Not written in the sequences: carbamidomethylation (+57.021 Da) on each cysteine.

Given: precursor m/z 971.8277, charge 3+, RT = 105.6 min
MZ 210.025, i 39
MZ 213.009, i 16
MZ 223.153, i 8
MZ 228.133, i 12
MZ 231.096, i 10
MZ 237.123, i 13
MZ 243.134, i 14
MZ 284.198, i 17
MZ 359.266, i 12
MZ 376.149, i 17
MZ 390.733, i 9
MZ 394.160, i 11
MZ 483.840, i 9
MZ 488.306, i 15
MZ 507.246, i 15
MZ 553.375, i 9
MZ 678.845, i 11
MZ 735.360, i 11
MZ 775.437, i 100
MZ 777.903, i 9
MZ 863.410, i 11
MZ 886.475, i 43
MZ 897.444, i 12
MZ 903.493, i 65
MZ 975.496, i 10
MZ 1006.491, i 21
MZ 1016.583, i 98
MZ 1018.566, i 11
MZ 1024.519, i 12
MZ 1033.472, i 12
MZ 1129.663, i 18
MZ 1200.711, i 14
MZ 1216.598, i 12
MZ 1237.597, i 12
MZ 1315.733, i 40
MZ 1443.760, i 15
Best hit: YTELSSPFVTESQQDALLQGMVELVK as its M+1 isotope
Confidence in the match: very likely
Close rivals: none found
Modifications: none | Elemental formula: C129H206N30O44S | Matched intensity: 68% | Cleavages seen: 10 of 25 | Protein: Nesprin-2 (SYNE2, Q8WXH0) | Location: 4727-4752 | Species: Homo sapiens | Observed mass: 2912.461 Da (M+1 peak) | Order not shown by the fragments: Y1-E3, S5-Q14, G20-V22, L24-K26
Peak assignments:
int(TE) 231.096
a2 237.123
int(EL) 243.134
y3 359.266
b3-H2O 376.149
b3 394.160
y4 488.306
b4 507.246
y7 775.437
y14-NH3++ 777.903
y8-NH3 886.475
y8 903.493
b9-H2O 1006.491
y9 1016.583
y10 1129.663
y11 1200.711
y12 1315.733

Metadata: Sampled organism(s): Homo sapiens. The protein sample was treated with trypsin for digestion. Fragmentation | HCD.